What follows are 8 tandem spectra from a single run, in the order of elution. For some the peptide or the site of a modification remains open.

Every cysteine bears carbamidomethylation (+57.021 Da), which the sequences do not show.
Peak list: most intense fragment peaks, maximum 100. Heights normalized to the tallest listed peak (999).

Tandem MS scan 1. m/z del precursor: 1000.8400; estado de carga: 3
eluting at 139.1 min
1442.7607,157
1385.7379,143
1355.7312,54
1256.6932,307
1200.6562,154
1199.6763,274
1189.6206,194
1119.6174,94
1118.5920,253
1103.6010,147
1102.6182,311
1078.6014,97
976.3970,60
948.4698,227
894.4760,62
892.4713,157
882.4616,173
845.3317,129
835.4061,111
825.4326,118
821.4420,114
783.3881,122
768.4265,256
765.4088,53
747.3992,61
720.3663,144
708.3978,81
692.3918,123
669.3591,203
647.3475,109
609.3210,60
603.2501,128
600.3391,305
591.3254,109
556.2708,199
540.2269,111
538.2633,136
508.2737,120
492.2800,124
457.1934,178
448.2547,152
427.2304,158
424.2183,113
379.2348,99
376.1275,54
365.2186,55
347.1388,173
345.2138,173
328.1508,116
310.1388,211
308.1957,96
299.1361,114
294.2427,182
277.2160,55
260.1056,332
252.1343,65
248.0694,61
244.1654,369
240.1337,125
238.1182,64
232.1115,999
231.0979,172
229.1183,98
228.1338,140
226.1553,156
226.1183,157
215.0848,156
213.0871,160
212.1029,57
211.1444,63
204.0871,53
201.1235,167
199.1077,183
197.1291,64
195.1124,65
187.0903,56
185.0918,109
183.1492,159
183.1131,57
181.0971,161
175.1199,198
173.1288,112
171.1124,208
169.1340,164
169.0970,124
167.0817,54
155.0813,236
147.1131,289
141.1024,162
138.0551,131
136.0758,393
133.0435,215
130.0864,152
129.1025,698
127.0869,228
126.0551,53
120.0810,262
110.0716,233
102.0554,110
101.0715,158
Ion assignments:
mz,ion
232.11,a2
129.10,y1-H2O
244.17,y2
260.11,b2
1102.62,y10
1256.69,y12
600.34,y11^2
147.11,y1
1199.68,y11
120.08,immonium F
133.04,a1
669.36,internal-PSNKEL
556.27,internal-PSNKE
345.21,y3
347.14,b3
101.07,immonium Q
427.23,internal-PSNK
892.47,y8
226.16,y2-H2O
130.09,y1-NH3
845.33,b7-NH3
492.28,y4
692.39,y6
508.27,internal-PPLAE
299.14,internal-NPS
821.44,y7
102.06,immonium E
591.33,y11-H2O^2
379.23,internal-PPLA
308.20,internal-PPL
252.13,internal-GPP
609.32,internal-PPLAET
976.40,b8
365.22,internal-GPPL
376.13,internal-SCQ
Match: CVSCQNLNPSNKELVGPPLAETVFTPK via the M+1 peak
Confidence: fairly high, 90%
Next best: nothing close
Monoisotopic mass: 2998.4892 Da | Bond coverage: 13 of 26

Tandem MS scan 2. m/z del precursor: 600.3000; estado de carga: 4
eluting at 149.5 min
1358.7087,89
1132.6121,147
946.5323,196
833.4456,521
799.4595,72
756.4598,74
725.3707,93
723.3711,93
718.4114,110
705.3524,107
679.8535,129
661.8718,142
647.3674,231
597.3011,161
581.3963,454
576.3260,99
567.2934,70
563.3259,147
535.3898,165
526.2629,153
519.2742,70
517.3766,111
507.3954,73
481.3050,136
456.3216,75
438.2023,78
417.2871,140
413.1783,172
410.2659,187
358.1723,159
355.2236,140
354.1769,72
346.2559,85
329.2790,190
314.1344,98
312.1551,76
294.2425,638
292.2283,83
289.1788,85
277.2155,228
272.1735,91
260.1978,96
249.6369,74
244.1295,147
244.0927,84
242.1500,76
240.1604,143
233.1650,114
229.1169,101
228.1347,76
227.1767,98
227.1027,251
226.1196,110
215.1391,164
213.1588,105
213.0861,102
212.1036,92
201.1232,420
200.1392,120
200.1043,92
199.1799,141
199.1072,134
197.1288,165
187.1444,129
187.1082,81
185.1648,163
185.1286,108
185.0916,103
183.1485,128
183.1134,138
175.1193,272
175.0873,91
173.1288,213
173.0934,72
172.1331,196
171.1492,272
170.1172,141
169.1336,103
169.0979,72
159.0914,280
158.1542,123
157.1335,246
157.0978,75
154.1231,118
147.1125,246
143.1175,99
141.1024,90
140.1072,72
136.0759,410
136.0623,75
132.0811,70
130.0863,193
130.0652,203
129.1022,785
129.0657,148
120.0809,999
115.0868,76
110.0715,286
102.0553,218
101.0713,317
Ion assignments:
mz,ion
129.10,y1-H2O
833.45,y6
101.07,immonium Q
159.09,immonium W
227.10,b2-NH3
147.11,y1
647.37,y5
102.06,immonium E
946.53,y7
130.09,y1-NH3
597.30,b6
358.17,b3
526.26,b5
1132.61,y8
244.13,b2
679.85,y10^2
200.14,y3-NH3^2
226.12,b2-H2O
576.33,y4
314.13,internal-SPE
723.37,y11^2
1358.71,y10
438.20,b4-NH3
354.18,b7-H2O^2
Match: DKNPAAQQ[Deamidated]VSPEWIWACIRK
Confidence: low, 45%
Next best: DKNPAAQQVSPEWIWACIRK via the M+1 peak, very low, 30%; DKNPAAQ[Deamidated]QVSPEWIWACIRK, very low, 15%

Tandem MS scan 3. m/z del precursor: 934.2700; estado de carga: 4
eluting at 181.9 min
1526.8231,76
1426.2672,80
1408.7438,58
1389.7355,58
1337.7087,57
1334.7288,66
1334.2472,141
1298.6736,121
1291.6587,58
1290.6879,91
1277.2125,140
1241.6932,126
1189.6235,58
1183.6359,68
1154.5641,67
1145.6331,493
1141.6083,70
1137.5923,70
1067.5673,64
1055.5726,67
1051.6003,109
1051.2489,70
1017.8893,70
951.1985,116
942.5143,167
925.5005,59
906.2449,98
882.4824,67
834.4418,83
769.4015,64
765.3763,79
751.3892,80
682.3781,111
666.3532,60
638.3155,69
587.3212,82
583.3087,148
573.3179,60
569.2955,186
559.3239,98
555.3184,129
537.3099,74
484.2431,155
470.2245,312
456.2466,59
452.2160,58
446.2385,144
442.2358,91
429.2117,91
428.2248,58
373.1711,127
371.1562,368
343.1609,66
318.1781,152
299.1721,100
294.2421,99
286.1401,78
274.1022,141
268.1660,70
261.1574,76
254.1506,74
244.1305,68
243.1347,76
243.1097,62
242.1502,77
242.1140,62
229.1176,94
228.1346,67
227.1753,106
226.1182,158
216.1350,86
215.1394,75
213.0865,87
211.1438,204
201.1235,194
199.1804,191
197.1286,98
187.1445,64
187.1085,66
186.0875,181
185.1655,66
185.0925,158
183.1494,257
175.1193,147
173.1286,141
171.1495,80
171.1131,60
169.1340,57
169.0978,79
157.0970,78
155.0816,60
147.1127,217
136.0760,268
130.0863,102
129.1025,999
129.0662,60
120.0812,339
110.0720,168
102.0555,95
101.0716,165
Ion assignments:
mz,ion
129.10,y1-H2O
1145.63,y10
371.16,internal-PSGE
120.08,immonium F
470.22,internal-PSGEV
183.15,a2
147.11,y1
211.14,b2
569.30,internal-PSGEVV
186.09,internal-AGG
101.07,immonium Q
484.24,b5
318.18,y3
583.31,b6
446.24,y4
274.10,internal-SGE
1334.25,b28-H2O^2
1277.21,y25^2
373.17,internal-SGEV
1241.69,y24^2
951.20,y28^3
682.38,b7
130.09,y1-NH3
299.17,internal-IGQ
559.32,y5
102.06,immonium E
429.21,y4-NH3
834.44,y7
587.32,internal-PLTFQ
751.39,b8-H2O
1426.27,y28^2
286.14,internal-GEV
261.16,y2
268.17,internal-PVA
1017.89,y30^3
1141.61,y22^2
244.13,y2-NH3
882.48,b9
1334.73,b28-NH3^2
1067.57,b11
769.40,b8
242.11,internal-PSG
243.11,internal-NAG
573.32,y10^2
456.25,a5
428.22,y4-H2O
Match: LPSGEVVSIGQLASLAQRPVANAGGSKPLTFQIQGNK via the M+1 peak
Confidence: fairly high, 90%
Next best: nothing close
Monoisotopic mass: 3732.0323 Da | Bond coverage: 17 of 36

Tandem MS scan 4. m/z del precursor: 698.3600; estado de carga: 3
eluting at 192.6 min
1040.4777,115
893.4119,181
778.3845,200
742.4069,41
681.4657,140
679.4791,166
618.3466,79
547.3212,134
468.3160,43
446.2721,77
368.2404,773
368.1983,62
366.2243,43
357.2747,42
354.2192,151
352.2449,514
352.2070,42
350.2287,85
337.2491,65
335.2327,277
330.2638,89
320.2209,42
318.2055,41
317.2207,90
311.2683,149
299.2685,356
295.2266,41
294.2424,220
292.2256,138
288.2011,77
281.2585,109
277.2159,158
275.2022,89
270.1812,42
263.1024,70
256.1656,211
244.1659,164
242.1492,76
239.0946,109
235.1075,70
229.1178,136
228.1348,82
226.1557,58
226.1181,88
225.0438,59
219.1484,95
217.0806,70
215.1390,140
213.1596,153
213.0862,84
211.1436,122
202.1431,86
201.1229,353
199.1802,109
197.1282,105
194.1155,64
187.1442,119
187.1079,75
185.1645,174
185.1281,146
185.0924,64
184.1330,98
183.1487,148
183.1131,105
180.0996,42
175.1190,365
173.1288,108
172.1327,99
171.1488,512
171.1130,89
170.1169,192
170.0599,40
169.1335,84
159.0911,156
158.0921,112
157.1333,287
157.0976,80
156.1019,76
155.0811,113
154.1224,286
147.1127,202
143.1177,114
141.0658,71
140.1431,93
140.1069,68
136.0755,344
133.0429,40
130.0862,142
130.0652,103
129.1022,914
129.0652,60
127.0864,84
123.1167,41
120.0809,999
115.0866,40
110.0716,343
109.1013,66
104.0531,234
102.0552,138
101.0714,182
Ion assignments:
mz,ion
120.08,immonium F
129.10,a2
175.12,y1
256.17,b3
778.38,y7
893.41,y8
547.32,y5
1040.48,y9
158.09,y1-NH3
157.10,b2
618.35,y6
288.20,y2
446.27,y4
242.15,internal-LGA
468.32,b5
270.18,internal-VLG
133.04,immonium C(cam)
Match: GVVIVLGAGDTAFDCATSALR
Confidence: high, 99%
Next best: nothing close
Monoisotopic mass: 2092.0623 Da | Precursor mass error: -2.0 ppm | Bond coverage: 11 of 20

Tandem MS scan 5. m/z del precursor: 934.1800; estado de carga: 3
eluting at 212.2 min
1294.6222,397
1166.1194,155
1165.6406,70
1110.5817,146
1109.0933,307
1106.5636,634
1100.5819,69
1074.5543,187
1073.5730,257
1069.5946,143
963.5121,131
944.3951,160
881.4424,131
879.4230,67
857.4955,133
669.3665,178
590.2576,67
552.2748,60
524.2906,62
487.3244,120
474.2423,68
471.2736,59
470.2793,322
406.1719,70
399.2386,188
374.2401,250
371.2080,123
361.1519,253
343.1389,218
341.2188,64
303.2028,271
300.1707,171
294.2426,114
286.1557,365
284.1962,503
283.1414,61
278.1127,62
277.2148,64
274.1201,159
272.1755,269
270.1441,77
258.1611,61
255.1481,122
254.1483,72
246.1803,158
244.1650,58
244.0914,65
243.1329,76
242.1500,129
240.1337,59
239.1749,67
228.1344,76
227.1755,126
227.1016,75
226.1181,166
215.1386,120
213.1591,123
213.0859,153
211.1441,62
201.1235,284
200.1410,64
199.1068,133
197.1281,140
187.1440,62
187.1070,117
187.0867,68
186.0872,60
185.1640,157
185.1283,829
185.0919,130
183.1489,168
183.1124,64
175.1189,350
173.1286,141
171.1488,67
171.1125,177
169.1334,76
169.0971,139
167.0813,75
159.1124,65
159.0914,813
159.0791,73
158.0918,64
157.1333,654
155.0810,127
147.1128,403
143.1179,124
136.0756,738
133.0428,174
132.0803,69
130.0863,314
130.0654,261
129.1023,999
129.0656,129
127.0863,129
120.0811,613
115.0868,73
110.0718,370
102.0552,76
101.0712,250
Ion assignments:
mz,ion
129.10,y1-H2O
185.13,b2
159.09,immonium W
136.08,immonium Y
157.13,a2
284.20,b3
147.11,y1
470.28,b4
130.09,y1-NH3
1109.09,y21^2
303.20,y3
1073.57,y20^2
101.07,immonium Q
374.24,y4
399.24,internal-IVW
246.18,y2
242.15,internal-LAG
371.21,internal-WLA
487.32,y5
102.06,immonium E
228.13,internal-AGV
1165.64,y22^2
406.17,internal-AGYN
1100.58,b20^2
341.22,internal-LAGV
244.17,y5^2
Match: AIVWLAGYNATTQEIVRPSELLAGVK via the M+1 peak
Confidence: fairly high, 85%
Next best: nothing close
Monoisotopic mass: 2798.5331 Da | Bond coverage: 11 of 25

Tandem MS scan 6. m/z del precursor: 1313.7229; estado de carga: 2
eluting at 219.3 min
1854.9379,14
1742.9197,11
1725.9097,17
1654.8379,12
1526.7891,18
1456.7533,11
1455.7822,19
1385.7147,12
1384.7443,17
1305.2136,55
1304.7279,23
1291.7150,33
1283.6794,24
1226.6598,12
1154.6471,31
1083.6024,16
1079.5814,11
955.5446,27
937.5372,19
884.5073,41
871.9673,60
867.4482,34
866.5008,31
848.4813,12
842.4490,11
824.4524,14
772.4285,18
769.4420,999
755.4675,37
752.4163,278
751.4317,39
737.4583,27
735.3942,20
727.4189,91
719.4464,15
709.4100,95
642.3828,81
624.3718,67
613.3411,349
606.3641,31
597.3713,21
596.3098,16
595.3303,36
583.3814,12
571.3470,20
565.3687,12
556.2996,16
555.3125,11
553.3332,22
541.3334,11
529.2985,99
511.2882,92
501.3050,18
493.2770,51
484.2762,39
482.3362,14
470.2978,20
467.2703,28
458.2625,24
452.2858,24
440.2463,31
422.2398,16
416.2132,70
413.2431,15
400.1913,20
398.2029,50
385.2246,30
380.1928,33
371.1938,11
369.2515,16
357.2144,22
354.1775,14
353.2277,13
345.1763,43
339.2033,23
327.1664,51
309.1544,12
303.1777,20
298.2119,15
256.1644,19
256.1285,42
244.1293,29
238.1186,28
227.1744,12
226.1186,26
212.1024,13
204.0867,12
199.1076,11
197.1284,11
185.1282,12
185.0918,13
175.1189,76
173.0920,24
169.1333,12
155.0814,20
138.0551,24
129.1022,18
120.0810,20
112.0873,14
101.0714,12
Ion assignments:
mz,ion
769.44,y6
752.42,y6-NH3
529.30,b6
511.29,b6-H2O
642.38,b7
175.12,y1
416.21,b5
624.37,b7-H2O
871.97,y16^2
1305.21,precursor-NH3^2
327.17,b4-H2O
398.20,b5-H2O
345.18,b4
256.13,b3-H2O
884.51,b9
755.47,b8
595.33,internal-PVRNQ
867.45,y7-NH3
866.50,b9-H2O
1154.65,b12
244.13,internal-TAA
467.27,internal-PVRN
737.46,b8-H2O
955.54,b10
226.12,internal-TAA-H2O
1283.68,y11-NH3
173.09,b2
357.21,internal-TAAL
303.18,y2
120.08,immonium F
400.19,y3-NH3
155.08,b2-H2O
256.16,internal-AAL
937.54,b10-H2O
501.31,a6
1384.74,y12-NH3
1083.60,b11
556.30,y4-NH3
369.25,internal-AALL
298.21,internal-ALL
112.09,immonium R-NH3
1854.94,y17-NH3
353.23,internal-PVR
169.13,internal-PV-CO
185.13,internal-AL
227.17,internal-LL
1226.66,b24^2
101.07,immonium Q
1742.92,y16
555.31,y4-H2O
197.13,internal-PV
Match: ATTAALLLEAQAATGFLVDPVRNQR
Confidence: high, 99%
Next best: nothing close
Monoisotopic mass: 2625.4238 Da | Precursor mass error: +2.8 ppm | Bond coverage: 13 of 24

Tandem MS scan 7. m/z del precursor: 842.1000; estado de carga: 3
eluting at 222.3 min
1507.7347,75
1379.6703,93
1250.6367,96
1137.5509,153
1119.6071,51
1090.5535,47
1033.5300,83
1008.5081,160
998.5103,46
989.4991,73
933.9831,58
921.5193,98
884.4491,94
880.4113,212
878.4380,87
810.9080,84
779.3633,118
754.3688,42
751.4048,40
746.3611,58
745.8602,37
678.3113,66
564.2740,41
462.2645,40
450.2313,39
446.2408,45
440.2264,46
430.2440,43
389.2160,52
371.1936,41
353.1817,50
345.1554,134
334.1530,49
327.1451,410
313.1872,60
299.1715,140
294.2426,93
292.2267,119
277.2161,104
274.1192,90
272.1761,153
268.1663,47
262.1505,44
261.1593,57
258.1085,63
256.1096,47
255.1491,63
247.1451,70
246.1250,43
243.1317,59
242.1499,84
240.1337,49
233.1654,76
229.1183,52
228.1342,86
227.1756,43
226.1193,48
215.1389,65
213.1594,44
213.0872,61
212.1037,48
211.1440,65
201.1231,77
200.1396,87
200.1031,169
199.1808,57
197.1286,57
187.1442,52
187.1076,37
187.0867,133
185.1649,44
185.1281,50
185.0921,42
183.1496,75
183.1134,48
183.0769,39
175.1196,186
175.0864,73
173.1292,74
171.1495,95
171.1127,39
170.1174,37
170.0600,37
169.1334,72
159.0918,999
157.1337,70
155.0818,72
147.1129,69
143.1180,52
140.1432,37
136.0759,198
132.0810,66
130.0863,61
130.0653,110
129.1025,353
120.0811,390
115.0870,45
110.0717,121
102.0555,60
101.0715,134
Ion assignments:
mz,ion
159.09,immonium W
327.15,b3-H2O
120.08,immonium F
880.41,y8
175.12,y1
200.10,internal-AQ
1008.51,y9
1137.55,y10
299.17,internal-AQV
345.16,b3
101.07,immonium Q
779.36,y7
1250.64,y11
884.45,y15^2
1379.67,y12
274.12,internal-SW
200.14,internal-QV-CO
228.13,internal-QV
810.91,y14^2
242.15,internal-LQ
1033.53,y18^2
233.17,internal-FL-CO
1507.73,y13
989.50,y17-NH3^2
157.13,internal-IA-CO
247.15,internal-VF
678.31,y6
215.14,internal-EL-CO
258.11,internal-QE
313.19,internal-IAQ
102.06,immonium E
243.13,internal-EL
746.36,y13-NH3^2 iso1
933.98,y16^2
261.16,internal-FL
389.22,internal-FLQ
185.13,internal-IA
353.18,internal-LQE-H2O
256.11,internal-SW-H2O
440.23,b4-H2O
446.24,internal-AQVF
262.15,y2
246.13,internal-SW-CO
754.37,y13^2
371.19,internal-LQE
564.27,y5
450.23,y4
745.86,y13-NH3^2
Match: ASWIAQVFLQELEKTTNNSTSR via the M+1 peak
Confidence: fairly high, 90%
Next best: nothing close
Monoisotopic mass: 2522.2765 Da | Bond coverage: 17 of 21

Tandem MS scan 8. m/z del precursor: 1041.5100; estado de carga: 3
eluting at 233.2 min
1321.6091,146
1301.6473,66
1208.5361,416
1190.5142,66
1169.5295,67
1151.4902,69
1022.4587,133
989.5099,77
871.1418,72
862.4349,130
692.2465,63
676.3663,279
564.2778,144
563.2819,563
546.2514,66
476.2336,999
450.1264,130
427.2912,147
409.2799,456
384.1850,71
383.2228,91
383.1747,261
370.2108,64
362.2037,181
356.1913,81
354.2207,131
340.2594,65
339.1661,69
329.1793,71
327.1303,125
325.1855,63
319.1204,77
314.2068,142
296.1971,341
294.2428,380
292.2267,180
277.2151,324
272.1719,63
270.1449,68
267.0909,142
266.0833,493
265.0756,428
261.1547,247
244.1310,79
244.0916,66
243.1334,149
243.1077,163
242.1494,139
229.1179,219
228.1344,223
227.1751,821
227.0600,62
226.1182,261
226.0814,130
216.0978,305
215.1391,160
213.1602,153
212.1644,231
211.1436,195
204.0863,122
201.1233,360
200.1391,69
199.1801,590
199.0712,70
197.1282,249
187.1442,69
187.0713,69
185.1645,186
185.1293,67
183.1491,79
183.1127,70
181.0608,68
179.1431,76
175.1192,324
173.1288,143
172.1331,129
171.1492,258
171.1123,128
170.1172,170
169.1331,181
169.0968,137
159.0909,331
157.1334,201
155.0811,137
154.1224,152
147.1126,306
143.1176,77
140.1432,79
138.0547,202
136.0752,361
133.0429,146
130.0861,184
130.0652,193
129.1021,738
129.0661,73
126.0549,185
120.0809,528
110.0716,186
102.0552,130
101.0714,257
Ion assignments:
mz,ion
227.18,b2
129.10,y1-H2O
199.18,a2
563.28,y5
409.28,b4-H2O
1208.54,y10
296.20,internal-LIS-H2O
159.09,immonium W
147.11,y1
676.37,y6
101.07,immonium Q
261.15,y2
130.09,y1-NH3
362.20,y3
427.29,b4
133.04,immonium C(cam)
1321.61,y11
314.21,internal-LIS
1022.46,y8
102.06,immonium E
450.13,internal-SCSD
862.43,y7
356.19,internal-QLN
244.13,y2-NH3
989.51,b9
329.18,internal-SQL
546.25,y5-NH3
1190.51,y10-H2O
340.26,b3
Match: LLISISCSDLESQLNQLGECWLSNTNK
Confidence: high, 99%
Next best: nothing close
Monoisotopic mass: 3121.5060 Da | Precursor mass error: +0.7 ppm | Bond coverage: 13 of 26

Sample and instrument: organism=Homo sapiens. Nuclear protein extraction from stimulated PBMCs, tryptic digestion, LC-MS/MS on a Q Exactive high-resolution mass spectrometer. Digestion: trypsin. Tandem mass spectra were obtained by HCD.